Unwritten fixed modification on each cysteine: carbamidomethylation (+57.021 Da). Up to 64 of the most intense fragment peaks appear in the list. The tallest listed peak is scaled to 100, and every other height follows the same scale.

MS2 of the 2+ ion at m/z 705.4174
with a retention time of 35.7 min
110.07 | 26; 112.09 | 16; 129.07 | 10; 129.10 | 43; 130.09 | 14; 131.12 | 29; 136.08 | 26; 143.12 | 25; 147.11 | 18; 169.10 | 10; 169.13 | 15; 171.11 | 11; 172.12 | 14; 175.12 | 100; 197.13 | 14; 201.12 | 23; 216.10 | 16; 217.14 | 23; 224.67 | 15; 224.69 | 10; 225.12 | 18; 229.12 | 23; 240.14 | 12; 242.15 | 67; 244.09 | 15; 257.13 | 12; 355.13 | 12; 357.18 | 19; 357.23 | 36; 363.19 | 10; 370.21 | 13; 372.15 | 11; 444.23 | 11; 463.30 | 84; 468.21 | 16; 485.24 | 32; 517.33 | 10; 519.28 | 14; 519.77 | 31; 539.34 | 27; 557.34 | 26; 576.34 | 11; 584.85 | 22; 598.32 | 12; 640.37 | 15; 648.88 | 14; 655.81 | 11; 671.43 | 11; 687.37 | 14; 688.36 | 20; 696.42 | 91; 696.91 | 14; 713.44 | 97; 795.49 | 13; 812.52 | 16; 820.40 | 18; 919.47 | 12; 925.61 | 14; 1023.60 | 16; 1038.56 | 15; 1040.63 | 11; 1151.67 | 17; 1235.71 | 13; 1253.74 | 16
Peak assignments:
| m/z | ion |
|---|---|
| 112.09 | immonium R-NH3 |
| 169.13 | internal VP-CO |
| 175.12 | y1 |
| 197.13 | internal VP |
| 201.12 | internal DL-CO |
| 216.10 | internal QD-CO |
| 225.12 | b2-NH3 |
| 229.12 | internal DL |
| 242.15 | b2 |
| 244.09 | internal QD |
| 257.13 | internal QQ |
| 357.18 | internal QDL |
| 357.23 | y6++ |
| 370.21 | b3 |
| 372.15 | internal QQD |
| 463.30 | y8++ |
| 468.21 | b4-NH3 |
| 485.24 | b4 |
| 517.33 | y4 |
| 576.34 | y10-NH3++ |
| 584.85 | y10++ |
| 598.32 | b5 |
| 640.37 | y11-NH3++ |
| 648.88 | y11++ |
| 696.42 | parent-H2O++ |
| 696.91 | parent-NH3++ |
| 713.44 | y6 |
| 795.49 | y7-NH3 |
| 812.52 | y7 |
| 925.61 | y8 |
| 1023.60 | y9-NH3 |
| 1040.63 | y9 |
| 1151.67 | y10-NH3 |
| 1235.71 | b11 |
Shortlist:
#1 IQQDLVPVSVRR - 99%
PTMs: none | Molecular formula: C61H108N20O18 | Intensity explained: 63% | Bonds covered: 8 of 11 | From protein: Acetyl-CoA C-acyltransferase (OGH68_29140, A0ABY6IDP4) | Species: Streptomyces peucetius | Order taken from the database: P7-V8, S9-R11

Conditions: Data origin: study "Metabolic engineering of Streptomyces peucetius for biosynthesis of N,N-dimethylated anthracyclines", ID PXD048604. Taxon: Streptomyces peucetius subsp. caesius. Enzyme: trypsin. The fragmentation method was HCD, and the measurements were made on Q Exactive HF.